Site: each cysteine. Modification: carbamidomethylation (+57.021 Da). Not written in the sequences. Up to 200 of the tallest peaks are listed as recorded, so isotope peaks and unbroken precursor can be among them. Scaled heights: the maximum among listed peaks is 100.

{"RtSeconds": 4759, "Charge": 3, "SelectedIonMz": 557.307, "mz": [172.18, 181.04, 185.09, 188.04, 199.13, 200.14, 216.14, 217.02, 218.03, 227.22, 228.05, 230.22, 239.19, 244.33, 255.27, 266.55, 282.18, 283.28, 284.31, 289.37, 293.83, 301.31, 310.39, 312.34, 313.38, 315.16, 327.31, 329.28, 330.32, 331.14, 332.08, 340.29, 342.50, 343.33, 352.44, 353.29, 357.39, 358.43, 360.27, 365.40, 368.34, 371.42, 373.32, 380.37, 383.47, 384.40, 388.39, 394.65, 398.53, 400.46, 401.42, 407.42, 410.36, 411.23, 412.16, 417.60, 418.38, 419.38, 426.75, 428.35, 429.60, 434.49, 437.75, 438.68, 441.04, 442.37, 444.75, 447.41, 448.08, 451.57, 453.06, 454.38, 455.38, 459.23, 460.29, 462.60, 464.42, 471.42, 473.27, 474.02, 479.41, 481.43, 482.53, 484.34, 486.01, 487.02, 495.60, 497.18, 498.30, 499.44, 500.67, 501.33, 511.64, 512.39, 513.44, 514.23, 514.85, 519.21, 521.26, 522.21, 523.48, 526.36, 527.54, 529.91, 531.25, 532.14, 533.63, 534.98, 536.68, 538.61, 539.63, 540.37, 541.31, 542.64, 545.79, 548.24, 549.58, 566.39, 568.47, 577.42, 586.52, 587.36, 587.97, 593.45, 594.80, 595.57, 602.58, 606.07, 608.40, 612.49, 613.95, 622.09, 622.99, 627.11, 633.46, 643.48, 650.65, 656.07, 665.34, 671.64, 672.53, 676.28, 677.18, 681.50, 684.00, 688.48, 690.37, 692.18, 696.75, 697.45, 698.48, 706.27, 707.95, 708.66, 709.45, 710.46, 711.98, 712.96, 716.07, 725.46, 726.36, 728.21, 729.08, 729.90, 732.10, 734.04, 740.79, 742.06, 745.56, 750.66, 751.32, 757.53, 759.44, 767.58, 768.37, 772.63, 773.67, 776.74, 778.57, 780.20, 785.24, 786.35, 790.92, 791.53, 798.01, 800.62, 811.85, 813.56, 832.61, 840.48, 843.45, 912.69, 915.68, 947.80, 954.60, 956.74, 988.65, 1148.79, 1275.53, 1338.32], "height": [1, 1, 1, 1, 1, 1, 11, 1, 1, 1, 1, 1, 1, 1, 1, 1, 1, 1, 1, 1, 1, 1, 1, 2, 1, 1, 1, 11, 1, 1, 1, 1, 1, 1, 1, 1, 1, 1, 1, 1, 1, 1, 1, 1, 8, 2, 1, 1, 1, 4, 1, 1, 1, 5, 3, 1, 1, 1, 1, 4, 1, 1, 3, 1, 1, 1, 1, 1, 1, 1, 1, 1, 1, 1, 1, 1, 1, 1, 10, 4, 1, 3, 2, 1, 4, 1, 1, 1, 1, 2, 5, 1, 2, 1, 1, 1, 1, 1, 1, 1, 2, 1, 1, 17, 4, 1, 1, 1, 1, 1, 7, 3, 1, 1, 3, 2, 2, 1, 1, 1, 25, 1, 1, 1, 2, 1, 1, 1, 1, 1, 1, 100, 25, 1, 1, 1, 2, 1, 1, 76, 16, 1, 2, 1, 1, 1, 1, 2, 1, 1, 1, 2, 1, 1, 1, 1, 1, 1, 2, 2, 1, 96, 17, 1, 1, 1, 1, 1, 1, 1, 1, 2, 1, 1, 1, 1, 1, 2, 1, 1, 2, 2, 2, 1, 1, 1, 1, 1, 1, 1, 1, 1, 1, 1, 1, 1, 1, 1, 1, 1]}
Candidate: TNLVALLADFSHVNR (0.99)
PTMs: none
Formula: C74H120N22O22
Bond coverage: 7 of 14
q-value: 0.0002
From protein: FERM and PDZ domain-containing protein 4 (Frmpd4, A2AFR3)
Protein positions: 455-469
Protein's organism: Mus musculus
Order not fixed by the main ion series: D9-R15
Marked peaks: 216.14 -> b2; 329.28 -> b3; 411.23 -> b4-NH3; 428.35 -> b4; 437.75 -> y7++; 473.27 -> y8++; 481.43 -> b5-H2O; 486.01 -> y13+++; 499.44 -> b5; 529.91 -> y9++ or b10++; 586.52 -> y10++; 622.09 -> y11++; 671.64 -> y12++; 728.21 -> y13++; 785.24 -> y14++

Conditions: Sample from Mus musculus. Peptides were produced with trypsin as the protease. These are CID spectra acquired on LTQ Orbitrap. Expect fragment mass errors of up to 0.5 m/z.